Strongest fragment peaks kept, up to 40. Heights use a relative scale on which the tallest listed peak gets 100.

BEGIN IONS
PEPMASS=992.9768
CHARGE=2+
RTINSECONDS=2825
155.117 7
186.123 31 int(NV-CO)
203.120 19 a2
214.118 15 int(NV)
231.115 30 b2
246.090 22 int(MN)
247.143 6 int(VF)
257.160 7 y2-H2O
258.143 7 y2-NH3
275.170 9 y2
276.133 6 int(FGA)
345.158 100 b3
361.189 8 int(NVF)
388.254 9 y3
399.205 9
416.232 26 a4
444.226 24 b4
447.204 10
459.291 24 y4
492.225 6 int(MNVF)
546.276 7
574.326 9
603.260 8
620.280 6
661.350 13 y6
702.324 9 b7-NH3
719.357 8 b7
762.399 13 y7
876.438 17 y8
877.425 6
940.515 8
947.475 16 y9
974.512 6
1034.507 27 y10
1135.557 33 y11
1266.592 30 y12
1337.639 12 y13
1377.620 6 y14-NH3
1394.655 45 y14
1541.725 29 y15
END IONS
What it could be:
1) VMNVFGAMTSANTSDALQK - 99%
Modifications: none
Bond coverage: 15 of 18
Residues whose order the peaks leave open: V1-M2, S14-D15, Q18-K19

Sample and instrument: Digestion enzyme: trypsin. Acquisition instrument: Q Exactive HF.